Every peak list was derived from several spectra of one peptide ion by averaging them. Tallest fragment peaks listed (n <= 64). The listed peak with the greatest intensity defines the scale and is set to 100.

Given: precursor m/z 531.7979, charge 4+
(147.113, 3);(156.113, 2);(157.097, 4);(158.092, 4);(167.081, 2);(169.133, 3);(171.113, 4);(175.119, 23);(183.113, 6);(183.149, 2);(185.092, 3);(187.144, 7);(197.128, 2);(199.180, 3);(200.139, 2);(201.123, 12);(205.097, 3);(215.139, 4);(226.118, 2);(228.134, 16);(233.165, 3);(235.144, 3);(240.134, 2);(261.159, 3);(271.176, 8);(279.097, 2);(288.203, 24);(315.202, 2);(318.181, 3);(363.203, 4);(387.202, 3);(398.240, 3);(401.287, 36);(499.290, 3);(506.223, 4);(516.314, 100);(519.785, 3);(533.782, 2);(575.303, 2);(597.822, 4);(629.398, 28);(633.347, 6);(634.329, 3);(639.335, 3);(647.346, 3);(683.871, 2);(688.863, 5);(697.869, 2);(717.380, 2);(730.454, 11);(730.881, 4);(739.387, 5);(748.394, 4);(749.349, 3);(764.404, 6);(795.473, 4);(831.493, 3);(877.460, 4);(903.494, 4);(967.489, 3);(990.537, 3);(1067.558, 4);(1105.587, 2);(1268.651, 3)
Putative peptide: AGVYDKN(+0.98)KLFGVTTLDIIR, near certain
Chemical formula: C97H158N24O29
Bonds covered: 10 of 18
Protein: Malate dehydrogenase (mdh, P61889)
Species: Escherichia coli
Stretches of unproven order: A1-V3, Y4-D5, K6-N7, K8-V12
Peak labels: 157.097 int GV | 158.092 y(1)-NH3 | 175.119 y(1) | 183.113 int VT-H2O | 187.144 int TL-CO | 197.128 int TL-H2O | 200.139 a(3) | 201.123 int VT | 205.097 int FG | 215.139 int TL | 228.134 b(3) | 233.165 int LF-CO | 261.159 int LF | 271.176 y(2)-NH3 | 279.097 int YD | 288.203 y(2) | 315.202 y(5)^2 | 318.181 int LFG | 401.287 y(3) | 499.290 y(4)-NH3 | 506.223 b(5) | 516.314 y(4) | 575.303 b(16)^3 | 629.398 y(5) | 647.346 b(12)^2 | 688.863 b(13)-H2O^2 | 697.869 b(13)^2 | 739.387 b(14)-H2O^2 | 748.394 b(14)^2 | 749.349 b(7) | 831.493 y(7)

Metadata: In terms of species, the sample is from Escherichia coli. MS/MS fragmentation: HCD.